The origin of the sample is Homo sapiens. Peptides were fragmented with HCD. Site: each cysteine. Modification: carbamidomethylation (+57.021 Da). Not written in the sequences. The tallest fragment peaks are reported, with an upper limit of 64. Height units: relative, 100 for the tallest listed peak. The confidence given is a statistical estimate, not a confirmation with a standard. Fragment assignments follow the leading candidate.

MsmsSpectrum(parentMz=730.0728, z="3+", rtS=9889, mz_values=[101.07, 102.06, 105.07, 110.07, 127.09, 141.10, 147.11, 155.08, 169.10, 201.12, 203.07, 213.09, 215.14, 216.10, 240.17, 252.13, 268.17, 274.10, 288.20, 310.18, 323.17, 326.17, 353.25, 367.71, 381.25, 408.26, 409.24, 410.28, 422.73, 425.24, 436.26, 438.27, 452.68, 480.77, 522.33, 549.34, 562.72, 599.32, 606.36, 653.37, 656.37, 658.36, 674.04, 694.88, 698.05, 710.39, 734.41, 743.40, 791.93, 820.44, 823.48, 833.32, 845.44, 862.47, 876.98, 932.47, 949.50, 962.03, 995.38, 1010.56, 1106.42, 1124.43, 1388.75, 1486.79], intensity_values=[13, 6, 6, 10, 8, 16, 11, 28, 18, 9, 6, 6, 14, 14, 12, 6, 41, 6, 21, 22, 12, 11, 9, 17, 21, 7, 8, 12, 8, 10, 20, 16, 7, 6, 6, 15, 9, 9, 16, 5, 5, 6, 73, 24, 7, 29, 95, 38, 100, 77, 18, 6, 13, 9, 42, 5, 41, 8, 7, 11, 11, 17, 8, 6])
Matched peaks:
  110.07 imm(H)
  127.09 internal PG-CO
  141.10 a2
  155.08 internal PG
  169.10 b2
  252.13 internal GPP
  268.17 internal PGI
  323.17 b4
  381.25 internal PGIL
  408.26 a5
  436.26 b5
  438.27 internal PGILG
  480.77 y10^2
  549.34 b6
  606.36 b7
  653.37 y7
  674.04 y21^3
  694.88 y14^2
  710.39 y8
  743.40 y15^2
  791.93 y16^2
  820.44 y17^2
  823.48 y9
  876.98 y18^2
  962.03 y20^2
  1010.56 y21^2
  1388.75 y14
Leading candidate: PAPGILGPPPPSFHLGGPAVGPR
Probability: 0.99
PTMs: none
Mass error: +0.6 ppm
Source protein: Matrin-3 (MATR3, P43243)
Protein positions: 351-373
Protein's organism: Homo sapiens
Measured neutral mass: 2187.197 Da
Order not shown by the fragments: P1-A2, P10-F13, G17-R23